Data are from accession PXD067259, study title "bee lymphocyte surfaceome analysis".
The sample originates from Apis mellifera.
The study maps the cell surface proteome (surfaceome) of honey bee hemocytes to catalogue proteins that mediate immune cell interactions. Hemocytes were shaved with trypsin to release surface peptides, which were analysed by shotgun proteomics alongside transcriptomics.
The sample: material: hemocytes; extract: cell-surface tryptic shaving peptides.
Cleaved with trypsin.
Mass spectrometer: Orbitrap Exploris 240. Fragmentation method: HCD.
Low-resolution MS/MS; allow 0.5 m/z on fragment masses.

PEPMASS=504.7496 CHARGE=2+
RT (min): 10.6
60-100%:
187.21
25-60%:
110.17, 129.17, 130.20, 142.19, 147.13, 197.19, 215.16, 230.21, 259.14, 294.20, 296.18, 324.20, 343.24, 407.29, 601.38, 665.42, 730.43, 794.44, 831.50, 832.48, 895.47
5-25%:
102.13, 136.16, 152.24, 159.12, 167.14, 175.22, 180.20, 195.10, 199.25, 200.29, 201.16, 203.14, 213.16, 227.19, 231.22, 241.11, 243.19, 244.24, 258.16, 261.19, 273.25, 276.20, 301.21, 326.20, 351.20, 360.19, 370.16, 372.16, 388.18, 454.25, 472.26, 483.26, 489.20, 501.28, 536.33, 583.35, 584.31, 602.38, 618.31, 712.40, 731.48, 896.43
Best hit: ITEEELM[+15.9949]K
Confidence in the match: firm, 99%
Modifications: oxidation on M7 | Chemical formula: C42H73N9O17S | Explained intensity: 35% | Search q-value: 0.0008 | Source protein: Omega-conotoxin-like protein 1 (H9KQJ7) | Organism: Apis mellifera | Observed mass: 1007.485 Da | Residues the ladder does not order: none
Matched peaks: y1-H2O 129.17, y1 147.13, a2 187.21, b2-H2O 197.19, b2 215.16, y2-H2O 276.20, y2 294.20, b3-H2O 326.20, y3 407.29, y4 536.33, b5-H2O 584.31, y5 665.42, y6 794.44, y7 895.47, y7 13C 896.43